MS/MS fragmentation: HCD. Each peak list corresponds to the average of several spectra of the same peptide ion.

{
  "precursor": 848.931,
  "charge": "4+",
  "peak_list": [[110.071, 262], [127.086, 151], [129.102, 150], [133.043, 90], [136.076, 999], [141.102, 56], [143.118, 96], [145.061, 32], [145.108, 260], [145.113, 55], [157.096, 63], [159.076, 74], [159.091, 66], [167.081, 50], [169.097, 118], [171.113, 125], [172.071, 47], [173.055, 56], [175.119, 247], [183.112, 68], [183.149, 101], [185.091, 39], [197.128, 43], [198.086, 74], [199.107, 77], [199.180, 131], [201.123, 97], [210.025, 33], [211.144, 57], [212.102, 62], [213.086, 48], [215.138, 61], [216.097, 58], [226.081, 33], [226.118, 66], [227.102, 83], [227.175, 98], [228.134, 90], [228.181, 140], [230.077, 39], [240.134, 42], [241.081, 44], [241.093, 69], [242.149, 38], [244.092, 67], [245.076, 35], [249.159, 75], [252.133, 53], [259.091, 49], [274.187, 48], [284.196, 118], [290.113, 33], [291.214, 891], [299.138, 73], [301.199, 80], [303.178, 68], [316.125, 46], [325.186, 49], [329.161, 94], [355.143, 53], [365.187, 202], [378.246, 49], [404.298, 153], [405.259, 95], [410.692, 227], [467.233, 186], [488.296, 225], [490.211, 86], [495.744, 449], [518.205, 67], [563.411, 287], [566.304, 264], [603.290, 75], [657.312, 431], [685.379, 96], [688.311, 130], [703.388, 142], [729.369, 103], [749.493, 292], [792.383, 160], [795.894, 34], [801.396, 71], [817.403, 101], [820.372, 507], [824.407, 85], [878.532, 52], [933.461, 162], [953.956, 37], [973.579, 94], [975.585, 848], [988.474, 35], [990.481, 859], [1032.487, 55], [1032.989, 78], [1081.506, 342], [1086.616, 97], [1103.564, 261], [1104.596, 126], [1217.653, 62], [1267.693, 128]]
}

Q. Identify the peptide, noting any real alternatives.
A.
1. [iTRAQ4plex]-GTPPC[Carbamidomethyl]YIGIILGTGSNGC[Carbamidomethyl]YYEPEWK[iTRAQ4plex]K[iTRAQ4plex], probability 0.99

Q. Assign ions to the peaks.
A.
* 133.043 = C(cam) immonium
* 136.076 = Y immonium
* 143.118 = int. IG-CO
* 145.061 = int. GS
* 145.108 = intact tag
* 159.076 = int. GT
* 159.091 = W immonium
* 171.113 = int. IG
* 172.071 = int. NG
* 198.086 = int. GTG-H2O
* 199.107 = int. TP
* 199.180 = int. II-CO
* 216.097 = int. GTG
* 227.102 = int. EP
* 227.175 = int. II
* 274.187 = y(1)-NH3
* 284.196 = int. IGI
* 291.214 = y(1)
* 303.178 = b(2)
* 316.125 = int. EW
* 355.143 = int. PPC[Carbamidomethyl]
* 488.296 = y(5)²⁺
* 518.205 = int. PPC[Carbamidomethyl]Y
* 563.411 = y(2)
* 657.312 = b(5)
* 685.379 = int. PEWK[iTRAQ4plex]
* 688.311 = int. PPC[Carbamidomethyl]YIG
* 749.493 = y(3)
* 792.383 = a(6)
* 795.894 = y(9)²⁺
* 820.372 = b(6)
* 824.407 = y(10)²⁺
* 878.532 = y(4)
* 933.461 = b(7)
* 975.585 = y(5)
* 990.481 = b(8)
* 1032.487 = y(15)²⁺
* 1032.989 = y(15)²⁺ isotope
* 1086.616 = y(6)-H2O
* 1103.564 = b(9)
* 1267.693 = y(7)